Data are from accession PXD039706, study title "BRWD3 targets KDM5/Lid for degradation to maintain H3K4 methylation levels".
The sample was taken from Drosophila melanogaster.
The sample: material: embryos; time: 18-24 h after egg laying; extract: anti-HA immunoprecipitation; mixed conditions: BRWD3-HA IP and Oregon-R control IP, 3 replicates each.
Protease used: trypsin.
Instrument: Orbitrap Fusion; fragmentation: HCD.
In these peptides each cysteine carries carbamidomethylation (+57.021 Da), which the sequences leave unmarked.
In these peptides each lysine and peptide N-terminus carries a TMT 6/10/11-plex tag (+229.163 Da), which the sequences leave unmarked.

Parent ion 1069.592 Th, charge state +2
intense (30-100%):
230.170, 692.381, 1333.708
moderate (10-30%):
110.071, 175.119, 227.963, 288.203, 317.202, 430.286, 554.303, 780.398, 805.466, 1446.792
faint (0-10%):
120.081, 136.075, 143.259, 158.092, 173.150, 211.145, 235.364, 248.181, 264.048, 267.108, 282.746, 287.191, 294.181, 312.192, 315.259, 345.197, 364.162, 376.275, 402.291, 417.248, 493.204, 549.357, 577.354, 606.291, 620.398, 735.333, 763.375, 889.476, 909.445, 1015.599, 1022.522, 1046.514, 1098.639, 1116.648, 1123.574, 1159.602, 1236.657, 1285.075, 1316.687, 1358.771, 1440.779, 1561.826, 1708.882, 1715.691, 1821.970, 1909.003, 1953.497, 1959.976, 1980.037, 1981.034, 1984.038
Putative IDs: {"SLFDLPLTIEPEHELR": "confident"}
Modified residues: only the fixed ones | Matched intensity: 83% | Bond coverage: 14 of 15 | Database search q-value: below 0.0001 | Protein match: LD30122p (Vap33, Q9W4N8) | Location: 4-19 | Protein's organism: Drosophila melanogaster | Measured neutral mass: 2137.169 Da
Fragment assignments: {"692.38": "b4", "1333.71": "y11", "230.17": "tag ion", "780.40": "y6", "1446.79": "y12", "805.47": "b5", "430.29": "b2", "317.20": "b1", "110.07": "imm H", "554.30": "y4", "175.12": "y1", "288.20": "y2", "763.38": "y6-NH3", "1708.88": "y14", "402.29": "a2", "1116.65": "b8", "1123.57": "y9", "267.11": "internal EH", "577.35": "b3", "1236.66": "y10", "1561.83": "y13", "1015.60": "b7", "120.08": "imm F", "1358.77": "b10", "493.20": "internal EPEH", "1098.64": "b8-H2O", "312.19": "internal PLT", "1316.69": "y11-NH3", "1022.52": "y8", "549.36": "a3", "294.18": "internal PLT-H2O", "606.29": "internal PEHEL", "211.15": "internal LP", "909.45": "y7", "364.16": "internal PEH", "417.25": "y3", "1821.97": "y15", "158.09": "y1-NH3"}